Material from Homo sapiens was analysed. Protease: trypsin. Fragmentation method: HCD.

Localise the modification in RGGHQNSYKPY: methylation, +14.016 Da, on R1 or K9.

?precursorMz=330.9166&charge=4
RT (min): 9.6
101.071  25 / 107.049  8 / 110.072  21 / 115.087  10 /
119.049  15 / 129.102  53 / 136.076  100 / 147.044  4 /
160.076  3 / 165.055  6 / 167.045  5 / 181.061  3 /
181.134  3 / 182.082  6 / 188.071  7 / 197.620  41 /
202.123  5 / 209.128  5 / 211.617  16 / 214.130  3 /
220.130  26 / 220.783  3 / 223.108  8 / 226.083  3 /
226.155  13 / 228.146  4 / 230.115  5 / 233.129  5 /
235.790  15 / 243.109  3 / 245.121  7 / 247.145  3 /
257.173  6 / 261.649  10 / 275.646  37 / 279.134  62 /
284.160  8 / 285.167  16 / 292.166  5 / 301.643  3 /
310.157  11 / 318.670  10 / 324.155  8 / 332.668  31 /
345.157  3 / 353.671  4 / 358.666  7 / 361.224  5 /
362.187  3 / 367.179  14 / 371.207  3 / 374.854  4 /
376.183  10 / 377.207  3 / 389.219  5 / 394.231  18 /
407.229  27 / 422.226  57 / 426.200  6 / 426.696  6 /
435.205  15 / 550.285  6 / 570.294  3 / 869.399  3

With the modification at R1, the peptide reads R(me)GGHQNSYKPY. ion(s): b5²⁺ at 275.646, b6²⁺ at 332.668 and b4 at 422.226 | fits: R1 | does not fit: K9.

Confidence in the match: confident
Ion assignments: [(101.071, "Imm-Q"), (110.072, "Imm-H"), (136.076, "Imm-Y"), (182.082, "y1"), (211.617, "b4²⁺"), (226.155, "internal KP"), (228.146, "b2"), (243.109, "internal QN"), (257.173, "a3"), (275.646, "b5²⁺"), (279.134, "y2"), (285.167, "b3"), (292.166, "internal YK"), (324.155, "b6-NH3²⁺"), (332.668, "b6²⁺"), (367.179, "b7-H2O²⁺"), (376.183, "b7²⁺"), (389.219, "y3-H2O"), (394.231, "a4"), (407.229, "y3"), (422.226, "b4"), (550.285, "b5"), (570.294, "y4")]